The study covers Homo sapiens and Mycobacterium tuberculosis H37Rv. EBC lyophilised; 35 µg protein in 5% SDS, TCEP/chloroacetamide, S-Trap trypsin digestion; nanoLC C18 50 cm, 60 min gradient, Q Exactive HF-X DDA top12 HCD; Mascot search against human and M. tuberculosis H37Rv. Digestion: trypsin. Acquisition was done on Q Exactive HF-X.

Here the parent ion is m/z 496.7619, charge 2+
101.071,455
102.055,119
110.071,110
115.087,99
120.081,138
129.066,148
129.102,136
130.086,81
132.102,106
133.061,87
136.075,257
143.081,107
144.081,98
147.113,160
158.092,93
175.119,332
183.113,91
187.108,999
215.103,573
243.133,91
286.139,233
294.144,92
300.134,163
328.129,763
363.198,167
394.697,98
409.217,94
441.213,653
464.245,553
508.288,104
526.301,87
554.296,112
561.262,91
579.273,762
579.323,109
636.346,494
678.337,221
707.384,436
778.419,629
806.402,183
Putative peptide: DVAAGAVSFR
Certainty: high, 99%
Also possible: none close
Molecular formula: C43H69N13O14 | Calculated mass: 991.5087 Da | Matched intensity: 49% | From protein: Threonine--tRNA ligase (thrS, P9WFT5) | Location: 641-650 | Species: Mycobacterium tuberculosis | Observed mass: 991.509 Da
Fragment annotation:
101.071,455 int AG-CO
102.055,119 ?
110.071,110 ?
115.087,99 int AA-CO
120.081,138 imm(F)
129.066,148 int AG
129.102,136 ?
130.086,81 ?
132.102,106 ?
133.061,87 ?
136.075,257 ?
143.081,107 int AA
144.081,98 ?
147.113,160 ?
158.092,93 y1-NH3
175.119,332 y1
183.113,91 ?
187.108,999 a2
215.103,573 b2
243.133,91 ?
286.139,233 b3
294.144,92 ?
300.134,163 ?
328.129,763 ?
363.198,167 ?
394.697,98 ?
409.217,94 y3
441.213,653 ?
464.245,553 ?
508.288,104 y4
526.301,87 ?
554.296,112 ?
561.262,91 ?
579.273,762 ?
579.323,109 y5
636.346,494 y6
678.337,221 ?
707.384,436 y7
778.419,629 y8
806.402,183 ?